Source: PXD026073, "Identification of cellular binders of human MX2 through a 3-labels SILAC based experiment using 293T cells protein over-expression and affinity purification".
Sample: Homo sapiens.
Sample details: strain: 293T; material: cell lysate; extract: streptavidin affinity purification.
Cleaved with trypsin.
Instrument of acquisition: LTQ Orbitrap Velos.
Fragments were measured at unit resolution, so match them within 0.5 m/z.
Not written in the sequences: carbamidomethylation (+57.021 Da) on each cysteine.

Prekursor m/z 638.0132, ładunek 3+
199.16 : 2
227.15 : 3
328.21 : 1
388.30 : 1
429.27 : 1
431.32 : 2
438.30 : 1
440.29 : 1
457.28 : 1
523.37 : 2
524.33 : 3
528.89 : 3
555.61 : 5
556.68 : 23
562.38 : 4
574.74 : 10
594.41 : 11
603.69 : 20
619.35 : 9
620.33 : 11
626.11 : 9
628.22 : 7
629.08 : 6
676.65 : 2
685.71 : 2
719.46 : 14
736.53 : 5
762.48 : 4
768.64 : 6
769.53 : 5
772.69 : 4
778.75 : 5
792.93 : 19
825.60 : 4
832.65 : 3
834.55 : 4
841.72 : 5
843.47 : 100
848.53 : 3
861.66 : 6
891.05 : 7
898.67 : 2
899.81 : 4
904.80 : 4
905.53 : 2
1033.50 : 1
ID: LLTFYNLADCIAEKLK - 90%
Theoretical neutral mass: 1911.0176 Da | Precursor mass error: +0.1 ppm | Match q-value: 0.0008 | Source protein: HEAT repeat-containing protein 1 (HEATR1, Q9H583) | Protein positions: 1933-1948 | Organism: Homo sapiens | Measured neutral mass: 1911.018 Da | Stretches of unproven order: Y5-L7, A8-D9, C10-E13, K14-K16
Ions assigned: 199.16: a2, 227.15: b2, 328.21: b3, 388.30: y3, 524.33: y9++, 556.68: y14-H2O+++, 594.41: y15-H2O+++, 620.33: b5-H2O, 719.46: y12++, 792.93: y13++, 843.47: y14++, 848.53: b7-NH3, 861.66: y7